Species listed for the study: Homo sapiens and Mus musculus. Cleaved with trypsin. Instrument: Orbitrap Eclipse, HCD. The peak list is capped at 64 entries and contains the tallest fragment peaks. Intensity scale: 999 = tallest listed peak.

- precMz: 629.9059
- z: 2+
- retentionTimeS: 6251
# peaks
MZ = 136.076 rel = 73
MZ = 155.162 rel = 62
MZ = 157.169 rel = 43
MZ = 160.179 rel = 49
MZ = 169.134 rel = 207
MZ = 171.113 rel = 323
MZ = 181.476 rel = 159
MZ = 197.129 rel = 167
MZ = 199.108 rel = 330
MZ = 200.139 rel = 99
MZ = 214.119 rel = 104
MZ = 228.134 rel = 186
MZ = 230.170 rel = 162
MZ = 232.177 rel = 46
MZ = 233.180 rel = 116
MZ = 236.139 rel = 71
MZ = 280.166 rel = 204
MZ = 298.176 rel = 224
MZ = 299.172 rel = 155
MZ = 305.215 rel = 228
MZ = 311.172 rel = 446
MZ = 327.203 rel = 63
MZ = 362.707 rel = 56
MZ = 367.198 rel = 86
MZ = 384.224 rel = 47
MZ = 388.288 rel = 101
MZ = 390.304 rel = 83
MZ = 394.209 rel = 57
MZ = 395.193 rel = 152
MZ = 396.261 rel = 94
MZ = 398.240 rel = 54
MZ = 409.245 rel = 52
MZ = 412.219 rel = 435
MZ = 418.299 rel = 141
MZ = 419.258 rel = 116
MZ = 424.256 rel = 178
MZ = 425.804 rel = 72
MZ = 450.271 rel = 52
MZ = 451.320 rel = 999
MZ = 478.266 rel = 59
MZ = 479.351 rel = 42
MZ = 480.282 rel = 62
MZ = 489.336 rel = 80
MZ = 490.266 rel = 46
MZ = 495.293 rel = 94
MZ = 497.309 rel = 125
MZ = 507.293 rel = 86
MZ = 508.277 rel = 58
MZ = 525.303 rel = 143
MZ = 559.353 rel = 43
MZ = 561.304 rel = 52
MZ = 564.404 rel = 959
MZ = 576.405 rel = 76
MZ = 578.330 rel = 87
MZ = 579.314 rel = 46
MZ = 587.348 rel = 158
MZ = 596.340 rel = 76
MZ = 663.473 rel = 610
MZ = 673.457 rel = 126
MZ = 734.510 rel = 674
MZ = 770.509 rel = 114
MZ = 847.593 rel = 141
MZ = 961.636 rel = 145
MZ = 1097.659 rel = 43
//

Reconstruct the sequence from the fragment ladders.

From precursor m/z 629.9059 and charge 2+, the neutral mass comes to 1257.797 Da.

In the y series, reading runs from the C-terminus and begins at water plus a proton (19.018):
y1 451.320: +432.302 = K(+304.21)
y2 564.404: +113.084 = L/I
y3 663.473: +99.069 = V
y4 734.510: +71.037 = A
y5 847.593: +113.083 = L/I
y6 961.636: +114.043 = N
End of the y ladder to MH+: 297.17 = a stretch of undetermined residues

b series, N-terminal residue first, counted from a proton (1.007):
b2 199.108: +198.101 = a gap that fits P + T (order open)
b3 298.176: +99.068 = V
b4 412.219: +114.043 = N
b5 525.303: +113.084 = L/I
b6 596.340: +71.037 = A
From the final b ion to the whole peptide (MH+ minus water): 644.45 = a stretch of undetermined residues

Combined: (198.101 Da)VNLAVLK(+304.21). These steps give only the mass of each gap. L stands for leucine or isoleucine, which have the same mass.

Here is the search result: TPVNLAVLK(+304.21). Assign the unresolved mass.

TP accounts for the 198.101 gap (calc. 198.100).
Calculated mass 1257.798 Da; observed 1257.797 Da.

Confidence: high
Labelled peaks: int(PV-CO) = 169.134, a2+ = 171.113, int(PV) = 197.129, b2+ = 199.108, int(NL-CO) = 200.139, int(VN) = 214.119, int(NL) = 228.134, b3-H2O+ = 280.166, b3+ = 298.176, int(NLA) = 299.172, intact tag = 305.215, int(PVN) = 311.172, int(VNL) = 327.203, a4+ = 384.224, b4-H2O+ = 394.209, b4-NH3+ = 395.193, int(VNLA) = 398.240, b4+ = 412.219, int(PVNL) = 424.256, y1+ = 451.320, int(PVNLA) = 495.293, a5+ = 497.309, b5-H2O+ = 507.293, b5-NH3+ = 508.277, b5+ = 525.303, y2+ = 564.404, b6-H2O+ = 578.330, b6-NH3+ = 579.314, b6+ = 596.340, y3+ = 663.473, y4+ = 734.510, y5+ = 847.593, y6+ = 961.636